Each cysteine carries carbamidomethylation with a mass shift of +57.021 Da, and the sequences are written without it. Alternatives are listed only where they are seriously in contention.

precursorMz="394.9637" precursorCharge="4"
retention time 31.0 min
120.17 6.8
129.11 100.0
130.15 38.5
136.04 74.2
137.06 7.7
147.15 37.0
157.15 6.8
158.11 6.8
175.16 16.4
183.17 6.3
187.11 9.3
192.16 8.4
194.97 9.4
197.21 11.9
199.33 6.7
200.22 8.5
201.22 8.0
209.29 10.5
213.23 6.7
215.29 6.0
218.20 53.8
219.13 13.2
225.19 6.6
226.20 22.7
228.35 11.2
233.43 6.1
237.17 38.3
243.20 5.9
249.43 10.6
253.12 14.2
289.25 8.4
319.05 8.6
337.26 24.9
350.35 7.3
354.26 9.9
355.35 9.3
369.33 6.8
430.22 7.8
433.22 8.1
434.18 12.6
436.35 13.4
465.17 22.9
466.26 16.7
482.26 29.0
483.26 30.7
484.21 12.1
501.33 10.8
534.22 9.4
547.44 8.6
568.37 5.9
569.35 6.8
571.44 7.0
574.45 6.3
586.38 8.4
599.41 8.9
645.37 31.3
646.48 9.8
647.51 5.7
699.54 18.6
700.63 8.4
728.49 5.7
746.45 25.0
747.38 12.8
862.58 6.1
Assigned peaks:
ion	m/z
y1-H2O	129.11
imm(Y)	136.04
y1	147.15
y2-H2O	200.22
y2	218.20
b2-H2O	226.20
y6(2+)	350.35
b3-H2O	354.26
y4	430.22
y8(2+)	482.26
b4-H2O or y12(3+)	483.26
b4	501.33
y5-H2O	568.37
y5-NH3	569.35
b9(2+)	574.45
y5	586.38
y6	699.54
y6+i	700.63
y7	862.58
Suggested sequence: ENKEITYLRPDAK - almost certain, 99%
PTMs: none; Explained intensity: 46%; Backbone bonds with an ion: 8 of 12; Residues whose order the peaks leave open: E1-E4, P10-D11

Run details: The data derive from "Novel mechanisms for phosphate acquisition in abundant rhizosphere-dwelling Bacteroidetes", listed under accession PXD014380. Sample origin: Flavobacterium sp. 316. The sample: strain: DSM2064 (UW101); treatment: phosphate replete; dose: 1.4 mM KH2PO4; medium: Minimal A medium with glucose. The digesting enzyme was trypsin. Recorded on Orbitrap Fusion ETD. Fragments were measured at unit resolution, so match them within 0.5 m/z.